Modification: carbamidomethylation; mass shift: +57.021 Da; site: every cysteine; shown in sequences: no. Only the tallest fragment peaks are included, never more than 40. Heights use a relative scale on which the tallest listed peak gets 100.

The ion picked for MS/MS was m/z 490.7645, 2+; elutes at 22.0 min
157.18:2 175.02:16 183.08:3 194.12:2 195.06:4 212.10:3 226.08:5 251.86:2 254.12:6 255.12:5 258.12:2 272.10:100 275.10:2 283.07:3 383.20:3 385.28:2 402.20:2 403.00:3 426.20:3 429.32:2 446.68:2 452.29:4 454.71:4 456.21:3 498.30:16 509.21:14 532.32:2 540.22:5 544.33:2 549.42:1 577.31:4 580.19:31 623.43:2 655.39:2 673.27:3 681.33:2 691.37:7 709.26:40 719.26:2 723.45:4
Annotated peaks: 175.02 (y1 +R) | 272.10 (y2 +P) | 498.30 (y4 +PE) | 723.45 (y6 +PK) | 426.20 (y8^2 +AG) | 580.19 (b6) | 709.26 (b7 +E) | 254.12 (y2-H2O) | 383.20 (y3-H2O) | 183.08 (b2-H2O) | 691.37 (b7-H2O) | 681.33 (a7)
Suggested sequence: [+42.0106]-SAGPKPEPR, 99%
Calculated monoisotopic mass: 979.5087 Da
Precursor error: +5.9 ppm
Matched intensity: 73%
Bonds covered: 6 of 8
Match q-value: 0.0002
Observed mass: 979.514 Da
Residues the ladder does not order: A2-G3, P4-K5

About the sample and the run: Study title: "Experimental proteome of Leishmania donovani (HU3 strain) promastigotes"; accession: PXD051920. This one is from Leishmania donovani. Recorded for this sample: strain: HU3; material: promastigote cells; time: mid-logarithmic growth phase; medium: RPMI with 10% fetal bovine serum and hemin. Proteins were digested with trypsin. Mass spectrometer: LTQ Orbitrap Velos. Expect fragment mass errors of up to 0.5 m/z.